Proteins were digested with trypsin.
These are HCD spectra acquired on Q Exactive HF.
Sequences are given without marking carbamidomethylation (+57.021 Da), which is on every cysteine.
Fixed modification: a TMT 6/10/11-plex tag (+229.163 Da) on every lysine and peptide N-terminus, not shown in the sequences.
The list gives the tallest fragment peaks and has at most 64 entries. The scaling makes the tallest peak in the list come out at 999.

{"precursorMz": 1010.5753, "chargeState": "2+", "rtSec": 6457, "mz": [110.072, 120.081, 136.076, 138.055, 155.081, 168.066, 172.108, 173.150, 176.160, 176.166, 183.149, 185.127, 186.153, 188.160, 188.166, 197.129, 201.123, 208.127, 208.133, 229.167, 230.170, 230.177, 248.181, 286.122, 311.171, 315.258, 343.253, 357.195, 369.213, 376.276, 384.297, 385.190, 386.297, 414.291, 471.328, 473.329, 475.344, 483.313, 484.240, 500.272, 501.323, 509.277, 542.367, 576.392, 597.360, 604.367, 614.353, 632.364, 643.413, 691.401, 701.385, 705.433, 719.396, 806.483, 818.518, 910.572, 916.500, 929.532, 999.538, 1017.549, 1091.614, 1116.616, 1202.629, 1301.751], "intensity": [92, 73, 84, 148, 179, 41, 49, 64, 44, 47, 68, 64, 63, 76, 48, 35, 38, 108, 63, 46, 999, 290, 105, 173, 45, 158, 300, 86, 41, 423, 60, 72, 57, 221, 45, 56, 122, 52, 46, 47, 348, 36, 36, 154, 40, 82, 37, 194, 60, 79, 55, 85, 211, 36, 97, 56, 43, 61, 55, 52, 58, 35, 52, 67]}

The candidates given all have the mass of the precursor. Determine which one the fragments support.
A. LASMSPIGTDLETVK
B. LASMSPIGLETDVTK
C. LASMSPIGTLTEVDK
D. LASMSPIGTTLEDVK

A fits best. How many b and y ions does each candidate match? 14 for A, 10 for B, 9 for C and 10 for D.

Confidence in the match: 99%
Assigned peaks: 201.123 internal TV; 230.170 intact tag; 315.258 a1; 343.253 b1; 369.213 internal PIGT; 376.276 y1; 386.297 a2; 414.291 b2; 473.329 a3; 475.344 y2; 483.313 b3-H2O; 484.240 internal PIGTD; 501.323 b3; 576.392 y3; 604.367 a4; 614.353 b4-H2O; 632.364 b4; 691.401 a5; 701.385 b5-H2O; 705.433 y4; 719.396 b5; 818.518 y5; 929.532 b7; 1091.614 y8; 1202.629 b10; 1301.751 y10